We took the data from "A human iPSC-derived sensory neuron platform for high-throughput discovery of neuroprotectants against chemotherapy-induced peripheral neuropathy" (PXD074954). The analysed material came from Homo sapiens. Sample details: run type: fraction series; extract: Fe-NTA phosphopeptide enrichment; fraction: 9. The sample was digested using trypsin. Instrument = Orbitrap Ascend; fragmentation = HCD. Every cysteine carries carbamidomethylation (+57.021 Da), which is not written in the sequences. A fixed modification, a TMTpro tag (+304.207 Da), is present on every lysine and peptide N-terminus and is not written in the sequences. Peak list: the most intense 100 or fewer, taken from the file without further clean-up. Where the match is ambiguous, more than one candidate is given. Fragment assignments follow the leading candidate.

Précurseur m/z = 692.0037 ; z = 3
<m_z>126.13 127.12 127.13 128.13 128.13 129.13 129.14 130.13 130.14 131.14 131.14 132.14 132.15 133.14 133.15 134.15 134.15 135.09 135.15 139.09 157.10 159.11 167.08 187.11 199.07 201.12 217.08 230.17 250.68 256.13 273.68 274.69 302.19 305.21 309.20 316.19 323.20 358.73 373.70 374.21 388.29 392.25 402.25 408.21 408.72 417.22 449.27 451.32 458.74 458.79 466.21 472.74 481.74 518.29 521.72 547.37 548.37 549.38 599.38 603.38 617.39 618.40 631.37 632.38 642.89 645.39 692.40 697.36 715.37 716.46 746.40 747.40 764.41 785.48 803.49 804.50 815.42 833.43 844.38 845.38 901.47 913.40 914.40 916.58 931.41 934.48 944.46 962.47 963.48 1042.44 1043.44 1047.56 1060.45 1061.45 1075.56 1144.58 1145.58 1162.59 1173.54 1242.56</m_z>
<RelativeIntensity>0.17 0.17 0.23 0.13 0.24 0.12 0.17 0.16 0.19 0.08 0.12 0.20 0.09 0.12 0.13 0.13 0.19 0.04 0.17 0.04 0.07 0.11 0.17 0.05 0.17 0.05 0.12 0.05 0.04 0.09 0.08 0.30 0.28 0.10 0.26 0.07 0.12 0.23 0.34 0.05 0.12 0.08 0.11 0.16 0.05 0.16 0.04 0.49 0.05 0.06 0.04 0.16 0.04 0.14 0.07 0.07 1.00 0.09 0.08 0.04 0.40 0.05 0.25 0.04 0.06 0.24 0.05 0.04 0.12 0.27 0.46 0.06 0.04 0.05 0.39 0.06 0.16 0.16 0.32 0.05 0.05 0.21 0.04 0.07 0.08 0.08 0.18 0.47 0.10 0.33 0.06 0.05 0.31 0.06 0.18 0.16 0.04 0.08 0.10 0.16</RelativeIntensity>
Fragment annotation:
* 126.13 = reporter ion
* 127.12 = reporter ion
* 127.13 = reporter ion
* 128.13 = reporter ion
* 128.13 = reporter ion
* 129.13 = reporter ion
* 129.14 = reporter ion
* 130.13 = reporter ion
* 130.14 = reporter ion
* 131.14 = reporter ion
* 131.14 = reporter ion
* 132.14 = reporter ion
* 132.15 = reporter ion
* 133.14 = reporter ion
* 133.15 = reporter ion
* 134.15 = reporter ion
* 134.15 = reporter ion
* 135.15 = reporter ion
* 159.11 = internal SV-CO
* 187.11 = internal SV
* 199.07 = internal SE-H2O
* 201.12 = internal LS
* 217.08 = internal SE
* 274.69 = y2^2
* 305.21 = whole tag
* 309.20 = y3-H3PO4^2
* 358.73 = y4-H3PO4^2
* 392.25 = b1
* 402.25 = y5-H3PO4^2
* 449.27 = b2
* 451.32 = y1
* 458.79 = y6-H3PO4^2
* 518.29 = b3-H3PO4
* 548.37 = y2
* 549.38 = y2+i
* 617.39 = y3-H3PO4
* 618.40 = y3-H3PO4+i
* 631.37 = b4-H3PO4
* 632.38 = b4-H3PO4+i
* 697.36 = y3-H2O
* 715.37 = y3
* 716.46 = y4-H3PO4
* 746.40 = b5-H3PO4
* 747.40 = b5-H3PO4+i
* 803.49 = y5-H3PO4
* 804.50 = y5-H3PO4+i
* 833.43 = b6-H3PO4
* 844.38 = b5
* 845.38 = b5+i
* 901.47 = y5
* 913.40 = b6-H2O
* 914.40 = b6-H2O+i
* 916.58 = y6-H3PO4
* 931.41 = b6
* 962.47 = b7-H3PO4
* 963.48 = b7-H3PO4+i
* 1042.44 = b7-H2O
* 1043.44 = b7-H2O+i
* 1060.45 = b7
* 1061.45 = b7+i
* 1075.56 = b8-H3PO4
* 1162.59 = b9-H3PO4
* 1173.54 = b8
* 1242.56 = b9-H2O
Hits: {"SGS(+79.97)LDSELSVS(+79.97)PK": "99%"}
Modified residues: phosphorylation on S3 and phosphorylation on S11
Chemical formula: C70[13C]14H144N16[15N]4O35P2
Precursor error: -1.8 ppm
Intensity explained: 76%
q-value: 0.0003